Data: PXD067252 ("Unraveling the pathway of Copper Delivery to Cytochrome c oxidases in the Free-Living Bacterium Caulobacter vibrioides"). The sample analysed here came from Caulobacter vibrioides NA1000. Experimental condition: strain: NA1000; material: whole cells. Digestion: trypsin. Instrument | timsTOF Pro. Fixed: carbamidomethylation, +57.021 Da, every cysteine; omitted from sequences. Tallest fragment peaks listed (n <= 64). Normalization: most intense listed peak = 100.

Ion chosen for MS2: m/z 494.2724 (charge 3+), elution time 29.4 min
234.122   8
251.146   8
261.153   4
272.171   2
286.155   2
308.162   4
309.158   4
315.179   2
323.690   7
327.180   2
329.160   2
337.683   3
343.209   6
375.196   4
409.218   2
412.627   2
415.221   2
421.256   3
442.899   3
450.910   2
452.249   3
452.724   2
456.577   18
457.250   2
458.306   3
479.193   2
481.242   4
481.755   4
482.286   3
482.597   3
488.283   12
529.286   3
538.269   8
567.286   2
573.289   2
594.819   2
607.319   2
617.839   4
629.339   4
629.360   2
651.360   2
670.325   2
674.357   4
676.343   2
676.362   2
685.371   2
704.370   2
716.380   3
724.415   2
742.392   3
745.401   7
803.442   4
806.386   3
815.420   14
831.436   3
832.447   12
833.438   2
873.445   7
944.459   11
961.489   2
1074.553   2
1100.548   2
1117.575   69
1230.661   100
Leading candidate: IHLGVEGEFRPAR (confidence 99%)
PTMs: none
Chemical formula: C66H105N21O18
Mass error: +0.5 ppm
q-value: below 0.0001
Taxon: Caulobacter vibrioides
Precursor neutral mass: 1479.795 Da
Marked peaks:
b2: 251.15
y5-NH3++: 315.18
y5++: 323.69
y3: 343.21
b8-H2O++: 409.22
b4: 421.26
y12+++: 456.58
y8++: 481.24
y4-NH3: 482.29
y11-NH3++: 607.32
y5-NH3: 629.36
y7-NH3: 815.42
y7: 832.45
y8-NH3: 944.46
y8: 961.49
y10-NH3: 1100.55
y10: 1117.58
y11: 1230.66